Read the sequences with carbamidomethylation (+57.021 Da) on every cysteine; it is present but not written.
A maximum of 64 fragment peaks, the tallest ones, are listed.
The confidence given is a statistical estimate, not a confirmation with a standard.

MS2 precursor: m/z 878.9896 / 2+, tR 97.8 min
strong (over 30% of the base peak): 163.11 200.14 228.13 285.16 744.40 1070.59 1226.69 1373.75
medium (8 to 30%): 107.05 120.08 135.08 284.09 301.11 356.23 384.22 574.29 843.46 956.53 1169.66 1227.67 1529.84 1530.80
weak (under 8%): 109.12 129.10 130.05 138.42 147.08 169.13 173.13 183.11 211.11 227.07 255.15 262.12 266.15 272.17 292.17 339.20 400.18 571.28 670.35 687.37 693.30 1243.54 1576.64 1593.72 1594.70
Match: NIGVFGVNLVGLSAGSPR, secure, 99%
Theoretical neutral mass: 1755.9632 Da | Mass error: +0.8 ppm | Bonds covered: 10 of 17 | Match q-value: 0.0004
Peak assignments: imm F 120.08, a2 200.14, b2-NH3 211.11, b2 228.13, y2-NH3 255.15, y2 272.17, b3 285.16, a4 356.23, b4 384.22, b6-NH3 571.28, y6 574.29, y8 744.40, y9 843.46, b11 1070.59, y12 1169.66, y13 1226.69, y14 1373.75, y16 1529.84

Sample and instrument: Conditions of this sample: organism: Mycobacterium smegmatis; material: cell lysate immunoprecipitate; treatment: anti-FLAG pull-down; time: 12 h growth. Proteolytic enzyme: trypsin. Precursors were fragmented using HCD; instrument: orbitrap.